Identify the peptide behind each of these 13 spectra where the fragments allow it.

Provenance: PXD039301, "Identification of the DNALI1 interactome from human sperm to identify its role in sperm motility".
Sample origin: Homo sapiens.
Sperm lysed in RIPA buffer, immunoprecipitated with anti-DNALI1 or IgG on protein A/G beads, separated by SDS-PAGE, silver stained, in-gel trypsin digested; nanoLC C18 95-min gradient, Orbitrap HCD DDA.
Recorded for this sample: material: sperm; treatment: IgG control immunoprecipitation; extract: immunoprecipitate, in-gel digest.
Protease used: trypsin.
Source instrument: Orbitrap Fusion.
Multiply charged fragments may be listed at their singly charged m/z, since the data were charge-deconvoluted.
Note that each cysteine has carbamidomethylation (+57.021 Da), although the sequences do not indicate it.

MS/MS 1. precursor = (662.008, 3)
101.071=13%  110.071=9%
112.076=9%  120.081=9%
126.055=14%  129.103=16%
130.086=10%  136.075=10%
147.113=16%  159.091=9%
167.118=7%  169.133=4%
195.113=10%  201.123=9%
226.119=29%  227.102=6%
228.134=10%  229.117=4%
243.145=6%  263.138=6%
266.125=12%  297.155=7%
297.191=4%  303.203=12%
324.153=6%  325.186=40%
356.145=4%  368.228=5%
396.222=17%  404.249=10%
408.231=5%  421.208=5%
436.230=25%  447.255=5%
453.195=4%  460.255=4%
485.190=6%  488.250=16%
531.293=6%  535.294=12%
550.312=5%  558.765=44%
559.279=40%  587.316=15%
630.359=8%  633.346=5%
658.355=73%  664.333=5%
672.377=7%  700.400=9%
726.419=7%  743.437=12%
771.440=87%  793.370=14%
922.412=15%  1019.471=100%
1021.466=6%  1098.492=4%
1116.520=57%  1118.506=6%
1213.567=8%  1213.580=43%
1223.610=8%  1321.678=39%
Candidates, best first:
1. APQVYVLPPPEEEMTK[Formyl]K, 0.90
Modified residues: formylation on K16
Chemical formula: C90H142N20O28S
Theoretical neutral mass: 1983.0023 Da
Share of listed intensity explained: 77%
Assignments:
101.071=13% [imm Q]  110.071=9% [?]
112.076=9% [?]  120.081=9% [?]
126.055=14% [?]  129.103=16% [y1-H2O]
130.086=10% [y1-NH3]  136.075=10% [imm Y]
147.113=16% [y1]  159.091=9% [?]
167.118=7% [internal PP-CO]  169.133=4% [?]
195.113=10% [internal PP]  201.123=9% [?]
226.119=29% [internal PQ]  227.102=6% [internal PE]
228.134=10% [internal QV]  229.117=4% [?]
243.145=6% [?]  263.138=6% [internal VY]
266.125=12% [?]  297.155=7% [b3]
297.191=4% [?]  303.203=12% [y2]
324.153=6% [y5-NH3^2]  325.186=40% [internal PQV]
356.145=4% [internal PEE]  368.228=5% [a4]
396.222=17% [b4]  404.249=10% [y3]
408.231=5% [?]  421.208=5% [internal PPPE]
436.230=25% [?]  447.255=5% [?]
453.195=4% [y7-NH3^2]  460.255=4% [?]
485.190=6% [internal PEEE]  488.250=16% [internal PQVY]
531.293=6% [a5]  535.294=12% [y4]
550.312=5% [?]  558.765=44% [y9^2]
559.279=40% [b5]  587.316=15% [internal PQVYV]
630.359=8% [a6]  633.346=5% [?]
658.355=73% [b6]  664.333=5% [y5]
672.377=7% [?]  700.400=9% [internal PQVYVL]
726.419=7% [?]  743.437=12% [?]
771.440=87% [b7]  793.370=14% [y6]
922.412=15% [y7]  1019.471=100% [y8]
1021.466=6% [?]  1098.492=4% [?]
1116.520=57% [y9]  1118.506=6% [?]
1213.567=8% [?]  1213.580=43% [y10]
1223.610=8% [?]  1321.678=39% [?]

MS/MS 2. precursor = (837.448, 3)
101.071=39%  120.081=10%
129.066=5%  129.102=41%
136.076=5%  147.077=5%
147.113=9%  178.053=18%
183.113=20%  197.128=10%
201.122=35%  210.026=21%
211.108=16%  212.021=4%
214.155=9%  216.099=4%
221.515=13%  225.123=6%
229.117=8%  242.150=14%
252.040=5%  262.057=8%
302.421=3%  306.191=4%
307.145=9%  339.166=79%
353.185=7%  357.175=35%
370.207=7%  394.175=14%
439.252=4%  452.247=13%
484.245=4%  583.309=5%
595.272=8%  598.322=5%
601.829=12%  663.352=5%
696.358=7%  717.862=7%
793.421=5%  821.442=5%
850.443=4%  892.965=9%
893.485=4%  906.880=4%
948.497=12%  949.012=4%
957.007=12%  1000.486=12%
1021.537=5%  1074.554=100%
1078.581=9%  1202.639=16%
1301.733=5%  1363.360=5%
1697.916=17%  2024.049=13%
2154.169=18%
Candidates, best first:
1. EVQLQQSGPELVKPGASVK[Formyl]ISCK, 0.80
2. none of these, 0.20
Assignments:
101.071=39% [imm Q]  120.081=10% [?]
129.066=5% [internal GA]  129.102=41% [y1-H2O]
136.076=5% [?]  147.077=5% [?]
147.113=9% [y1]  178.053=18% [?]
183.113=20% [?]  197.128=10% [?]
201.122=35% [a2]  210.026=21% [?]
211.108=16% [b2-H2O]  212.021=4% [?]
214.155=9% [internal QL-CO]  216.099=4% [internal QS]
221.515=13% [?]  225.123=6% [?]
229.117=8% [b2]  242.150=14% [internal QL]
252.040=5% [?]  262.057=8% [?]
302.421=3% [?]  306.191=4% [?]
307.145=9% [y2]  339.166=79% [b3-H2O]
353.185=7% [?]  357.175=35% [b3]
370.207=7% [internal QLQ]  394.175=14% [y3]
439.252=4% [internal PELV]  452.247=13% [b4-H2O]
484.245=4% [?]  583.309=5% [?]
595.272=8% [?]  598.322=5% [b5]
601.829=12% [y11^2]  663.352=5% [y5]
696.358=7% [?]  717.862=7% [?]
793.421=5% [?]  821.442=5% [?]
850.443=4% [?]  892.965=9% [y17^2]
893.485=4% [?]  906.880=4% [?]
948.497=12% [y18-NH3^2]  949.012=4% [?]
957.007=12% [y18^2]  1000.486=12% [?]
1021.537=5% [?]  1074.554=100% [y10]
1078.581=9% [?]  1202.639=16% [y11]
1301.733=5% [y12]  1363.360=5% [?]
1697.916=17% [y16]  2024.049=13% [y19-NH3]
2154.169=18% [y20]

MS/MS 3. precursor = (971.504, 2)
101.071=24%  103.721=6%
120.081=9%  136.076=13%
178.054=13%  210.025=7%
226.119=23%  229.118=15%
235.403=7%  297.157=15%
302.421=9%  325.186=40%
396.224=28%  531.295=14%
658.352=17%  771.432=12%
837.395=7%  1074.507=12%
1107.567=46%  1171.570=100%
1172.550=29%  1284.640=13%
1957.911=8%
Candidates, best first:
1. APQVYVLPPPAEEM[Oxidation]TK[Formyl]K, 0.35
2. none of these, 0.65
Assignments:
101.071=24% [imm Q]  103.721=6% [?]
120.081=9% [?]  136.076=13% [imm Y]
178.054=13% [?]  210.025=7% [?]
226.119=23% [internal PQ]  229.118=15% [?]
235.403=7% [?]  297.157=15% [b3]
302.421=9% [?]  325.186=40% [internal PQV]
396.224=28% [b4]  531.295=14% [?]
658.352=17% [b6]  771.432=12% [b7]
837.395=7% [?]  1074.507=12% [y9]
1107.567=46% [y10-CH4SO]  1171.570=100% [y10]
1172.550=29% [?]  1284.640=13% [y11]
1957.911=8% [?]

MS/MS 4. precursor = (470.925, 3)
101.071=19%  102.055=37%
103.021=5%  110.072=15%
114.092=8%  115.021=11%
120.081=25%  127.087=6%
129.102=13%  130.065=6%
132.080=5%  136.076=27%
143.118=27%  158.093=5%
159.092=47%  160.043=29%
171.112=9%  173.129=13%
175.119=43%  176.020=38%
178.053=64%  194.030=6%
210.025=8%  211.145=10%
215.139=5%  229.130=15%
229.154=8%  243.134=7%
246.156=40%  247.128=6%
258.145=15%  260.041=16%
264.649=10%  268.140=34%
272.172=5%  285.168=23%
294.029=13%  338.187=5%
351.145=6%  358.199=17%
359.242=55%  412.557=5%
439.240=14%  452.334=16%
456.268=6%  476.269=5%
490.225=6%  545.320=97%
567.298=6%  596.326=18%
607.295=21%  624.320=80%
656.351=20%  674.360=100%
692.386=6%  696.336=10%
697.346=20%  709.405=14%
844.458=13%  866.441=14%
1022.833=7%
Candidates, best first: not identified

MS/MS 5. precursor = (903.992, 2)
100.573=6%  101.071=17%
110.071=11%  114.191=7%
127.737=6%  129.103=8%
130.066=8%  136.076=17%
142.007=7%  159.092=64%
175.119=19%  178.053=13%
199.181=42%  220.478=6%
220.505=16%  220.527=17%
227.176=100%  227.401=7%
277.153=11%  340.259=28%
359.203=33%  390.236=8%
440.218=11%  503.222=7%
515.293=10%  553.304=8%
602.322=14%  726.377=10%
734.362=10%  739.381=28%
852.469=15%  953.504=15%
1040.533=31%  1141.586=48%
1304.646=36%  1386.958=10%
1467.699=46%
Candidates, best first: unidentified

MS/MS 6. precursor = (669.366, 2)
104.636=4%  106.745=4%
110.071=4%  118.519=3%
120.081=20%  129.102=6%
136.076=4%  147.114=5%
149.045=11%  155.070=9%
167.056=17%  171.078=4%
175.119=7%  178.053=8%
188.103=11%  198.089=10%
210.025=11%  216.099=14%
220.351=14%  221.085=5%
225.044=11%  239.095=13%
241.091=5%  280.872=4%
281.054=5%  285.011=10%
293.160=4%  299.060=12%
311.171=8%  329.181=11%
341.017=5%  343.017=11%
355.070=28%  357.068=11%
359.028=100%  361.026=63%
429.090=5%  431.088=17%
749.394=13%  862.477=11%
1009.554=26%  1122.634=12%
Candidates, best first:
1. NTLFLQ[Deamidated]MSKVR, 0.98
Modified residues: deamidation on Q6
Chemical formula: C59H100N16O17S
Theoretical neutral mass: 1336.7173 Da
Share of listed intensity explained: 26%
Assignments:
104.636=4% [?]  106.745=4% [?]
110.071=4% [?]  118.519=3% [?]
120.081=20% [imm F]  129.102=6% [?]
136.076=4% [?]  147.114=5% [?]
149.045=11% [?]  155.070=9% [?]
167.056=17% [?]  171.078=4% [?]
175.119=7% [y1]  178.053=8% [?]
188.103=11% [a2]  198.089=10% [b2-H2O]
210.025=11% [?]  216.099=14% [b2]
220.351=14% [?]  221.085=5% [?]
225.044=11% [?]  239.095=13% [?]
241.091=5% [?]  280.872=4% [?]
281.054=5% [?]  285.011=10% [?]
293.160=4% [?]  299.060=12% [?]
311.171=8% [b3-H2O]  329.181=11% [b3]
341.017=5% [?]  343.017=11% [?]
355.070=28% [?]  357.068=11% [?]
359.028=100% [?]  361.026=63% [?]
429.090=5% [?]  431.088=17% [?]
749.394=13% [y6]  862.477=11% [y7]
1009.554=26% [y8]  1122.634=12% [y9]

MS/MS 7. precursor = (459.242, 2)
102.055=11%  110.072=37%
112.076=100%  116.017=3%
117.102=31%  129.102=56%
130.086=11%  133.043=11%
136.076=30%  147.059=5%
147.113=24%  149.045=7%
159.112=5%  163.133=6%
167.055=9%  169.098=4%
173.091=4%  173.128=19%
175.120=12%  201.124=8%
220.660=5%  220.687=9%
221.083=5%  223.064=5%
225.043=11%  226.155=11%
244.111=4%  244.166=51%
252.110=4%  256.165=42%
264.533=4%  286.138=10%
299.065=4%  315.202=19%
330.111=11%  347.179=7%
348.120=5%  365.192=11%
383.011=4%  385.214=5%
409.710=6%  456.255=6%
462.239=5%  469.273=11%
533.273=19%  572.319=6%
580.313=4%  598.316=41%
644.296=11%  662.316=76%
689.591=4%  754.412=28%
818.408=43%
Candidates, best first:
1. VK[Formyl]EAM[Oxidation]APK, 0.90
Modified residues: formylation on K2 and oxidation on M5
Chemical formula: C39H68N10O13S
Theoretical neutral mass: 916.4688 Da
Share of listed intensity explained: 55%
Taxon: Bos taurus
Assignments:
102.055=11% [imm E]  110.072=37% [?]
112.076=100% [?]  116.017=3% [?]
117.102=31% [?]  129.102=56% [y1-H2O]
130.086=11% [y1-NH3]  133.043=11% [?]
136.076=30% [?]  147.059=5% [?]
147.113=24% [y1]  149.045=7% [?]
159.112=5% [?]  163.133=6% [?]
167.055=9% [?]  169.098=4% [?]
173.091=4% [?]  173.128=19% [?]
175.120=12% [?]  201.124=8% [?]
220.660=5% [?]  220.687=9% [?]
221.083=5% [?]  223.064=5% [?]
225.043=11% [?]  226.155=11% [y2-H2O]
244.111=4% [?]  244.166=51% [y2]
252.110=4% [?]  256.165=42% [b2]
264.533=4% [?]  286.138=10% [?]
299.065=4% [?]  315.202=19% [y3]
330.111=11% [internal EAM[Oxidation]-H2O]  347.179=7% [?]
348.120=5% [internal EAM[Oxidation]]  365.192=11% [?]
383.011=4% [?]  385.214=5% [b3]
409.710=6% [y7^2]  456.255=6% [?]
462.239=5% [y4]  469.273=11% [y5-CH4SO]
533.273=19% [y5]  572.319=6% [?]
580.313=4% [?]  598.316=41% [y6-CH4SO]
644.296=11% [y6-H2O]  662.316=76% [y6]
689.591=4% [?]  754.412=28% [y7-CH4SO]
818.408=43% [y7]

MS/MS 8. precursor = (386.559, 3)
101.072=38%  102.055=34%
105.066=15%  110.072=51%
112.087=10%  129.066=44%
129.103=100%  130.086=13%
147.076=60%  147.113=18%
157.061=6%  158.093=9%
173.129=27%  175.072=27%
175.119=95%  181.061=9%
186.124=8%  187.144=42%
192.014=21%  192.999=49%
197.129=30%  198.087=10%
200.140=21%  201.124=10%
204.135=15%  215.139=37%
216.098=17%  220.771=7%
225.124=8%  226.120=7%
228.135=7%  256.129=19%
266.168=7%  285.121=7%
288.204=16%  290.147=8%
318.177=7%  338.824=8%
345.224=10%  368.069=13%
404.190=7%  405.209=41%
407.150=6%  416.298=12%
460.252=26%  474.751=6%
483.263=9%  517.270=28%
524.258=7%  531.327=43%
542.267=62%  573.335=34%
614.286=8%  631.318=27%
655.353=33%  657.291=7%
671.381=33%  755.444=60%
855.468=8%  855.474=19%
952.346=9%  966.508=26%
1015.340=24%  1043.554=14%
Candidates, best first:
1. TLLEQLDGLR, 0.85
2. none of these, 0.15
Modified residues: none
Chemical formula: C50H88N14O17
Theoretical neutral mass: 1156.6452 Da
Share of listed intensity explained: 27%
Assignments:
101.072=38% [imm Q]  102.055=34% [imm E]
105.066=15% [?]  110.072=51% [?]
112.087=10% [imm R-NH3]  129.066=44% [?]
129.103=100% [?]  130.086=13% [?]
147.076=60% [?]  147.113=18% [?]
157.061=6% [?]  158.093=9% [y1-NH3]
173.129=27% [?]  175.072=27% [?]
175.119=95% [y1]  181.061=9% [?]
186.124=8% [?]  187.144=42% [a2]
192.014=21% [?]  192.999=49% [?]
197.129=30% [b2-H2O]  198.087=10% [?]
200.140=21% [?]  201.124=10% [?]
204.135=15% [?]  215.139=37% [b2]
216.098=17% [?]  220.771=7% [?]
225.124=8% [?]  226.120=7% [?]
228.135=7% [?]  256.129=19% [?]
266.168=7% [?]  285.121=7% [?]
288.204=16% [y2]  290.147=8% [?]
318.177=7% [?]  338.824=8% [?]
345.224=10% [y3]  368.069=13% [?]
404.190=7% [?]  405.209=41% [?]
407.150=6% [?]  416.298=12% [?]
460.252=26% [y4]  474.751=6% [?]
483.263=9% [?]  517.270=28% [?]
524.258=7% [?]  531.327=43% [?]
542.267=62% [?]  573.335=34% [y5]
614.286=8% [?]  631.318=27% [?]
655.353=33% [?]  657.291=7% [?]
671.381=33% [?]  755.444=60% [?]
855.468=8% [?]  855.474=19% [?]
952.346=9% [?]  966.508=26% [b9-NH3]
1015.340=24% [?]  1043.554=14% [?]

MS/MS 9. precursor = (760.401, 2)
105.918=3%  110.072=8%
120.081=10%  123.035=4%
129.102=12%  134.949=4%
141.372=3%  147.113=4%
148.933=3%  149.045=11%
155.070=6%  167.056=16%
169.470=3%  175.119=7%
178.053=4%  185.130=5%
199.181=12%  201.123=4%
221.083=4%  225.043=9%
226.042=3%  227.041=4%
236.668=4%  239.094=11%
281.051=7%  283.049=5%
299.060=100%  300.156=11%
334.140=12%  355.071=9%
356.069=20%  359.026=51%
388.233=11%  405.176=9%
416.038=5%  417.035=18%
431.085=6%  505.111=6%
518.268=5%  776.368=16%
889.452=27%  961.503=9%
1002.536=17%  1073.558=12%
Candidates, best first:
1. LADFALLCLDGK[Formyl]R, 0.90
Modified residues: formylation on K12
Chemical formula: C67H110N18O20S
Theoretical neutral mass: 1518.7864 Da
Share of listed intensity explained: 28%
Taxon: Homo sapiens
Assignments:
105.918=3% [?]  110.072=8% [?]
120.081=10% [imm F]  123.035=4% [?]
129.102=12% [?]  134.949=4% [?]
141.372=3% [?]  147.113=4% [?]
148.933=3% [?]  149.045=11% [?]
155.070=6% [?]  167.056=16% [?]
169.470=3% [?]  175.119=7% [y1]
178.053=4% [?]  185.130=5% [b2]
199.181=12% [?]  201.123=4% [?]
221.083=4% [?]  225.043=9% [?]
226.042=3% [?]  227.041=4% [?]
236.668=4% [?]  239.094=11% [?]
281.051=7% [?]  283.049=5% [?]
299.060=100% [?]  300.156=11% [b3]
334.140=12% [internal ADF]  355.071=9% [?]
356.069=20% [?]  359.026=51% [?]
388.233=11% [y3]  405.176=9% [internal ADFA]
416.038=5% [?]  417.035=18% [?]
431.085=6% [?]  505.111=6% [?]
518.268=5% [b5]  776.368=16% [y6]
889.452=27% [y7]  961.503=9% [?]
1002.536=17% [y8]  1073.558=12% [y9]

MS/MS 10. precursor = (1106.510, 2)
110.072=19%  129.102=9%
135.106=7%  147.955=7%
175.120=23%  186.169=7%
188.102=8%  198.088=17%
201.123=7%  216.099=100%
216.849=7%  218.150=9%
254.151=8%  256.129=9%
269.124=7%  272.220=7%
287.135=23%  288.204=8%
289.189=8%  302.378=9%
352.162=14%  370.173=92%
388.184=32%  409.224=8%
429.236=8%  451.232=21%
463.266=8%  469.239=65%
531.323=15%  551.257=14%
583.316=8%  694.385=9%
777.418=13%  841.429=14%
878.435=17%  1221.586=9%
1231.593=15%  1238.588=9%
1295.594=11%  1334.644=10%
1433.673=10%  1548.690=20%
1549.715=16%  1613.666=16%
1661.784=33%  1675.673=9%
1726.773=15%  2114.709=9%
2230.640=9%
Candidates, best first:
1. NTATVLDSDGSYFM[Oxidation]YSK[Formyl]LR, 0.85
2. none of these, 0.15
Modified residues: oxidation on M14 and formylation on K17
Chemical formula: C96H146N24O34S
Theoretical neutral mass: 2211.0154 Da
Share of listed intensity explained: 63%
Assignments:
110.072=19% [?]  129.102=9% [?]
135.106=7% [?]  147.955=7% [?]
175.120=23% [y1]  186.169=7% [?]
188.102=8% [a2]  198.088=17% [b2-H2O]
201.123=7% [internal TV]  216.099=100% [b2]
216.849=7% [?]  218.150=9% [?]
254.151=8% [?]  256.129=9% [?]
269.124=7% [b3-H2O]  272.220=7% [?]
287.135=23% [b3]  288.204=8% [y2]
289.189=8% [?]  302.378=9% [?]
352.162=14% [?]  370.173=92% [b4-H2O]
388.184=32% [b4]  409.224=8% [?]
429.236=8% [internal TVLD]  451.232=21% [?]
463.266=8% [?]  469.239=65% [b5-H2O]
531.323=15% [y4]  551.257=14% [?]
583.316=8% [b6-NH3]  694.385=9% [y5]
777.418=13% [?]  841.429=14% [y6]
878.435=17% [?]  1221.586=9% [?]
1231.593=15% [?]  1238.588=9% [y9]
1295.594=11% [y10]  1334.644=10% [?]
1433.673=10% [y12-CH4SO]  1548.690=20% [y13-CH4SO]
1549.715=16% [?]  1613.666=16% [?]
1661.784=33% [y14-CH4SO]  1675.673=9% [?]
1726.773=15% [?]  2114.709=9% [?]
2230.640=9% [?]

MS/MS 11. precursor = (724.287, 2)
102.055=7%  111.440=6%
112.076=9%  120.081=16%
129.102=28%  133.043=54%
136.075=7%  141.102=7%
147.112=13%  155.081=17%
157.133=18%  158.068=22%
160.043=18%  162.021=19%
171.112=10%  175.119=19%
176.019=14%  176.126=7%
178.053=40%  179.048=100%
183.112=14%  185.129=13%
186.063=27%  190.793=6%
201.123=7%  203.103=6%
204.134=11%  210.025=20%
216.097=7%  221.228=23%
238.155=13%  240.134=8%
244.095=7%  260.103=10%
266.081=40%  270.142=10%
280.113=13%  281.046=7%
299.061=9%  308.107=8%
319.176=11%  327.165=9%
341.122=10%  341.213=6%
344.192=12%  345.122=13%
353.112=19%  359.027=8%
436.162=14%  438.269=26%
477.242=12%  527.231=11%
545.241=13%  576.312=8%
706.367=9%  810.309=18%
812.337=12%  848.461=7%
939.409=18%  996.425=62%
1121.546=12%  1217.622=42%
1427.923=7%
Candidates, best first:
1. TTCFQPTCVSSC, 0.90
Modified residues: only the fixed ones
Chemical formula: C57H90N16O22S3
Theoretical neutral mass: 1446.5578 Da
Share of listed intensity explained: 29%
Assignments:
102.055=7% [?]  111.440=6% [?]
112.076=9% [?]  120.081=16% [imm F]
129.102=28% [?]  133.043=54% [imm C(cam)]
136.075=7% [?]  141.102=7% [?]
147.112=13% [?]  155.081=17% [?]
157.133=18% [?]  158.068=22% [?]
160.043=18% [?]  162.021=19% [?]
171.112=10% [?]  175.119=19% [?]
176.019=14% [?]  176.126=7% [?]
178.053=40% [?]  179.048=100% [y1]
183.112=14% [?]  185.129=13% [?]
186.063=27% [?]  190.793=6% [?]
201.123=7% [?]  203.103=6% [b2]
204.134=11% [?]  210.025=20% [?]
216.097=7% [?]  221.228=23% [?]
238.155=13% [?]  240.134=8% [?]
244.095=7% [?]  260.103=10% [?]
266.081=40% [y2]  270.142=10% [?]
280.113=13% [?]  281.046=7% [?]
299.061=9% [?]  308.107=8% [?]
319.176=11% [?]  327.165=9% [internal QPT]
341.122=10% [?]  341.213=6% [?]
344.192=12% [?]  345.122=13% [b3-H2O]
353.112=19% [y3]  359.027=8% [?]
436.162=14% [internal CFQ]  438.269=26% [?]
477.242=12% [?]  527.231=11% [?]
545.241=13% [internal PTCVS]  576.312=8% [?]
706.367=9% [?]  810.309=18% [y7]
812.337=12% [?]  848.461=7% [?]
939.409=18% [?]  996.425=62% [?]
1121.546=12% [?]  1217.622=42% [?]
1427.923=7% [?]

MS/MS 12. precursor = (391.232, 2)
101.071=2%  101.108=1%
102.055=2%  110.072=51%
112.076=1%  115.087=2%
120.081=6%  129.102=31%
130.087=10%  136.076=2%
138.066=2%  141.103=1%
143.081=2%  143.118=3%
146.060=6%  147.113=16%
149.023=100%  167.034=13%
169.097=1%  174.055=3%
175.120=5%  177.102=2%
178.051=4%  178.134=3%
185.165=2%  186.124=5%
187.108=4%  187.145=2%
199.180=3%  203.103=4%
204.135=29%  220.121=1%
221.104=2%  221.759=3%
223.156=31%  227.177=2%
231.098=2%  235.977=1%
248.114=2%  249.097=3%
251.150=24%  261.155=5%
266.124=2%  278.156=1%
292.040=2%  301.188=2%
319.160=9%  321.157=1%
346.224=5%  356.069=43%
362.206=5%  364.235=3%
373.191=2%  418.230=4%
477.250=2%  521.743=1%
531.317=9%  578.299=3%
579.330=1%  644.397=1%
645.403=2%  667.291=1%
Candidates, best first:
1. HLLVSNV, 0.35
2. none of these, 0.65
Assignments:
101.071=2% [?]  101.108=1% [?]
102.055=2% [?]  110.072=51% [imm H]
112.076=1% [?]  115.087=2% [?]
120.081=6% [?]  129.102=31% [?]
130.087=10% [?]  136.076=2% [?]
138.066=2% [?]  141.103=1% [?]
143.081=2% [?]  143.118=3% [?]
146.060=6% [?]  147.113=16% [?]
149.023=100% [?]  167.034=13% [?]
169.097=1% [?]  174.055=3% [?]
175.120=5% [?]  177.102=2% [?]
178.051=4% [?]  178.134=3% [?]
185.165=2% [?]  186.124=5% [?]
187.108=4% [?]  187.145=2% [?]
199.180=3% [?]  203.103=4% [?]
204.135=29% [?]  220.121=1% [?]
221.104=2% [?]  221.759=3% [?]
223.156=31% [a2]  227.177=2% [?]
231.098=2% [?]  235.977=1% [?]
248.114=2% [?]  249.097=3% [?]
251.150=24% [b2]  261.155=5% [?]
266.124=2% [?]  278.156=1% [?]
292.040=2% [?]  301.188=2% [?]
319.160=9% [y3]  321.157=1% [?]
346.224=5% [b3-H2O]  356.069=43% [?]
362.206=5% [?]  364.235=3% [b3]
373.191=2% [?]  418.230=4% [y4]
477.250=2% [?]  521.743=1% [?]
531.317=9% [y5]  578.299=3% [?]
579.330=1% [?]  644.397=1% [y6]
645.403=2% [?]  667.291=1% [?]

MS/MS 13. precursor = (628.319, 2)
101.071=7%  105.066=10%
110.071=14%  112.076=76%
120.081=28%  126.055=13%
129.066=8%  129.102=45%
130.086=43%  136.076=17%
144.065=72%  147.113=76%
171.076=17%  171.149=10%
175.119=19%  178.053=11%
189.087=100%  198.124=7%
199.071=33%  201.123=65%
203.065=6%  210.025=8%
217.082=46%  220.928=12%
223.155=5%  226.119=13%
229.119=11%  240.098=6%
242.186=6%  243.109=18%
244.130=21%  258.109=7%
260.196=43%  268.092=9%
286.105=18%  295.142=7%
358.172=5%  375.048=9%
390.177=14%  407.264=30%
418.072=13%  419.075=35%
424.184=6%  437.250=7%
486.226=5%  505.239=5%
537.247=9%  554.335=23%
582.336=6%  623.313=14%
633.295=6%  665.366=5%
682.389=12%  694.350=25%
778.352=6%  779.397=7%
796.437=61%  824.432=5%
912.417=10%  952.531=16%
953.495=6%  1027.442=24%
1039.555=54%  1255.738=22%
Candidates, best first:
1. DTSK[Formyl]NQFFLK, 0.90
Modified residues: formylation on K4
Chemical formula: C57H86N14O18
Theoretical neutral mass: 1254.6245 Da
Share of listed intensity explained: 55%
Assignments:
101.071=7% [imm Q]  105.066=10% [?]
110.071=14% [?]  112.076=76% [?]
120.081=28% [imm F]  126.055=13% [?]
129.066=8% [?]  129.102=45% [y1-H2O]
130.086=43% [y1-NH3]  136.076=17% [?]
144.065=72% [?]  147.113=76% [y1]
171.076=17% [?]  171.149=10% [?]
175.119=19% [?]  178.053=11% [?]
189.087=100% [a2]  198.124=7% [?]
199.071=33% [b2-H2O]  201.123=65% [?]
203.065=6% [?]  210.025=8% [?]
217.082=46% [b2]  220.928=12% [?]
223.155=5% [?]  226.119=13% [internal SK[Formyl]-H2O]
229.119=11% [?]  240.098=6% [?]
242.186=6% [y2-H2O]  243.109=18% [internal NQ]
244.130=21% [internal SK[Formyl]]  258.109=7% [?]
260.196=43% [y2]  268.092=9% [?]
286.105=18% [b3-H2O]  295.142=7% [internal FF]
358.172=5% [internal SK[Formyl]N]  375.048=9% [?]
390.177=14% [internal NQF]  407.264=30% [y3]
418.072=13% [?]  419.075=35% [?]
424.184=6% [?]  437.250=7% [?]
486.226=5% [?]  505.239=5% [?]
537.247=9% [internal NQFF]  554.335=23% [y4]
582.336=6% [?]  623.313=14% [?]
633.295=6% [?]  665.366=5% [y5-NH3]
682.389=12% [y5]  694.350=25% [?]
778.352=6% [?]  779.397=7% [y6-NH3]
796.437=61% [y6]  824.432=5% [?]
912.417=10% [?]  952.531=16% [y7]
953.495=6% [?]  1027.442=24% [?]
1039.555=54% [y8]  1255.738=22% [?]